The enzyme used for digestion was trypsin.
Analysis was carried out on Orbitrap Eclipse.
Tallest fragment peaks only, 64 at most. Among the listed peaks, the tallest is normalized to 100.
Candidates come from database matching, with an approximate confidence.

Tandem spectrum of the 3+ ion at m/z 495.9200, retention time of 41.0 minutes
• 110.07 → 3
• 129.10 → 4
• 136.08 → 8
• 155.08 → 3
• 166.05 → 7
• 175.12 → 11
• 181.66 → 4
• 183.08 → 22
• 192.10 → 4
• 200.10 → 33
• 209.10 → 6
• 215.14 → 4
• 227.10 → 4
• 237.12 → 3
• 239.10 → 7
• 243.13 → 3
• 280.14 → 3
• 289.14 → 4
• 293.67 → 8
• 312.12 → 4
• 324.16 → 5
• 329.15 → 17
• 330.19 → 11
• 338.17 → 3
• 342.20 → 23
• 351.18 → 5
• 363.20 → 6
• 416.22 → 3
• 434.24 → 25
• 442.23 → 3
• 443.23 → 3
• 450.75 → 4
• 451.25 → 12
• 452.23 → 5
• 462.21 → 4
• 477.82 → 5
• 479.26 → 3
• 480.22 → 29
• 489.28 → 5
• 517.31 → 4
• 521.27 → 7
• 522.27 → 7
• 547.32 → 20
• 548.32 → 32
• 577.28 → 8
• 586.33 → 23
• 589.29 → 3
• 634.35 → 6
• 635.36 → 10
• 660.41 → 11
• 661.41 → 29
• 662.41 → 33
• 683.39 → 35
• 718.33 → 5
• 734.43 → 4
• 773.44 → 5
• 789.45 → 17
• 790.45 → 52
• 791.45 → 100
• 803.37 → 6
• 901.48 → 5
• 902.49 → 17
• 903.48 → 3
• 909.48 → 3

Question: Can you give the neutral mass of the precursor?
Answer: Neutral mass: 1484.738 Da; formula: (m/z − 1.00728) × 3.

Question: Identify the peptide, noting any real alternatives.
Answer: HAAAEPPEPPSAGVR
Certainty: high, 99%

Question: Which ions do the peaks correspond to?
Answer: 683.39 [y7] | 480.22 [b5] | 586.33 [y6] | 342.20 [y7++] | 175.12 [y1] | 577.28 [b6] | 293.67 [y6++] | 209.10 [b2] | 803.37 [b8] | 489.28 [y5] | 351.18 [b4] | 324.16 [internal-EPP] | 452.23 [a5] | 462.21 [b5-H2O] | 289.14 [b6++] | 280.14 [b3] | 909.48 [y9] | 110.07 [Imm-H]

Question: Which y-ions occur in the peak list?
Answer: y1, y5, y6, y7 and y9.